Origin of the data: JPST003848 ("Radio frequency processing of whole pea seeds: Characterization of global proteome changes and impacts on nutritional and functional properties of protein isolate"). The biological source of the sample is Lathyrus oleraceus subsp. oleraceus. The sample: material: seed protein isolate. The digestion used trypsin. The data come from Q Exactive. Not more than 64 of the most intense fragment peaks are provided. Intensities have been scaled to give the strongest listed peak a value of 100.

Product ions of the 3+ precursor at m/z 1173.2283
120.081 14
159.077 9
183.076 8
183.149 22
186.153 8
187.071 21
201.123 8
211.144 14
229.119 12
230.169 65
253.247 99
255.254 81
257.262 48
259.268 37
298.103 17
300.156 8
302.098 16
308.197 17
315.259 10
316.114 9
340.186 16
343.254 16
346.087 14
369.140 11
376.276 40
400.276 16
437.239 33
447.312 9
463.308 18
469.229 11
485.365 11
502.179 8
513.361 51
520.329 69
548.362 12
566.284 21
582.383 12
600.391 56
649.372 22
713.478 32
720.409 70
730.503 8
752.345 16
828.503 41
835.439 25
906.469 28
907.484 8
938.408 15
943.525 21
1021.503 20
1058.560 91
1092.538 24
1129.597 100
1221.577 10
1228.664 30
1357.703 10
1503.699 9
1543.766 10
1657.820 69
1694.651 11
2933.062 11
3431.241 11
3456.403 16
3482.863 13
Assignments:
ion	m/z
y(1)	376.276
y(2)	463.308
y(3)	520.329
y(4)	649.372
y(5)	720.409
y(6)	835.439
y(7)	906.469
y(8)	1021.503
y(9)	1092.538
y(10)	1221.577
y(14)	1657.820
b(1)	343.254
b(2)	400.276
b(3)	513.361
b(4)	600.391
b(5)	713.478
b(6)	828.503
b(7)	943.525
b(8)	1058.560
b(9)	1129.597
b(10)	1228.664
b(11)	1357.703
b(13)	1543.766
b(4)-H2O	582.383
a(1)	315.259
a(3)	485.365
internal-DA-CO	159.077
internal-PL-CO	183.149
internal-DA	187.071
internal-LS	201.123
internal-PL	211.144
internal-ID	229.119
internal-EAD-H2O	298.103
internal-AVE	300.156
internal-DDA	302.098
internal-PPL	308.197
internal-EAD	316.114
internal-PLE	340.186
internal-DDD	346.087
internal-PPLE	437.239
internal-PLEE	469.229
internal-PPLEE	566.284
intact tag	230.169
Plausible peptides:
1. [TMT6plex]-LGLSIDDDAVEADADMPPLEEADADAEGSK[TMT6plex] (confidence 0.99)
Modifications: a TMT 6/10/11-plex tag on the N-terminus and a TMT 6/10/11-plex tag on K30; Chemical formula: C142[13C]8H239N33[15N]2O59S; Error: -2.2 ppm; Share of listed intensity explained: 73%; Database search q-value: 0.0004; Protein: Heat shock cognate protein 80 (KIW84_020137, A0A9D4Y8V2); Species: Pisum sativum; Measured neutral mass: 3516.663 Da; Order not shown by the fragments: A12-D13, A14-M16, P17-E20